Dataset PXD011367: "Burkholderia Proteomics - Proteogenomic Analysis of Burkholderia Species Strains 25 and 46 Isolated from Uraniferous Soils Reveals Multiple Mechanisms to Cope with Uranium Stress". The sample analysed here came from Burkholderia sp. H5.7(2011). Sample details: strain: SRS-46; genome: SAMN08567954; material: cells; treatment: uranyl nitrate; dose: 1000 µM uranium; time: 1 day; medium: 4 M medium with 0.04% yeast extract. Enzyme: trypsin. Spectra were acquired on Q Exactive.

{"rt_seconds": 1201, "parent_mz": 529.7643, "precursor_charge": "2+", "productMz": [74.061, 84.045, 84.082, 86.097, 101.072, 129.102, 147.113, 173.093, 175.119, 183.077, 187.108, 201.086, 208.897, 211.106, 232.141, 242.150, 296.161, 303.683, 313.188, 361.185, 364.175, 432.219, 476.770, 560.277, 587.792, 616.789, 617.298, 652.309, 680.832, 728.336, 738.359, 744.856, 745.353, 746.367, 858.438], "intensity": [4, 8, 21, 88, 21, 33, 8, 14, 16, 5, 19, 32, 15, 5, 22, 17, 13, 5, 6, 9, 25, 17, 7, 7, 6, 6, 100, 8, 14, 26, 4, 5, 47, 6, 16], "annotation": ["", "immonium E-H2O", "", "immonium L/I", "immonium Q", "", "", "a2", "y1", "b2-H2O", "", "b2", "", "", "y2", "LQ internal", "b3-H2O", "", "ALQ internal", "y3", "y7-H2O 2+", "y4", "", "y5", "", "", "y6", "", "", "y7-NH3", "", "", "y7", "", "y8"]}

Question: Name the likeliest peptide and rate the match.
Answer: EALQGQAEGR
Estimated probability: 0.99

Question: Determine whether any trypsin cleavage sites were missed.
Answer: No.

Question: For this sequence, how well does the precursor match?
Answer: Error -1.1 ppm vs. calculated m/z 529.7649.

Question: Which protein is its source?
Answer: Transcriptional regulator MraZ (mraZ, A0A081V0C2, Burkholderia cepacia), residues 24 to 33 (shared; other genes: 1).

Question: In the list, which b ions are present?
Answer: b2.